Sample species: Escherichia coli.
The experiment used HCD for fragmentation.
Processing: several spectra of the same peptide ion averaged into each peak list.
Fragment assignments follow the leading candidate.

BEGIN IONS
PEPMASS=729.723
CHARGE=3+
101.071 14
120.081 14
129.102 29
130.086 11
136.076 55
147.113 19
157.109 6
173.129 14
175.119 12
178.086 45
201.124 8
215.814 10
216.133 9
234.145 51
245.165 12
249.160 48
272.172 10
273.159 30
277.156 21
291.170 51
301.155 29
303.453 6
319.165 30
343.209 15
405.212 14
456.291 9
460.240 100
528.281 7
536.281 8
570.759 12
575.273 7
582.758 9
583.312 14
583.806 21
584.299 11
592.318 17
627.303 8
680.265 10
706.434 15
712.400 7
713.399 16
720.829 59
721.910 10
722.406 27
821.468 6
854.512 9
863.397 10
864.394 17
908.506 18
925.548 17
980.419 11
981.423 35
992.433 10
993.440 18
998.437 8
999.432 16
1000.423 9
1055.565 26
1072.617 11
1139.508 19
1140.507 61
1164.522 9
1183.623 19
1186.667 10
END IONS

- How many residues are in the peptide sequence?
  The peptide has 19 residues.

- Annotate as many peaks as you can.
  175.119: y1 | 272.172: y2 | 343.209: y3 | 456.291: y4 | 706.434: y6 | 821.468: y7 | 908.506: y8 | 1055.565: y9 | 528.281: y9 2+ | 1183.623: y10 | 592.318: y10 2+ | 157.109: y1-H2O | 583.312: y10-H2O 2+ | 583.806: y10-NH3 2+ | 405.212: int YIQ | 101.071: imm Q | 120.081: imm F | 136.076: imm Y | 584.299: y10-NH3 2+ iso1

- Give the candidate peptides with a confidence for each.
  SESKAPKYIQFSDHIIAPR 0.99

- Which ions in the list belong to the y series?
  y1, y2, y3, y4, y6, y7, y8, y9 and y10.

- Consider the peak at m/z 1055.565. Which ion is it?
  The annotation at m/z 1055.565 is y9, which stands for the last 9 residues (FSDHIIAPR), charge 1+.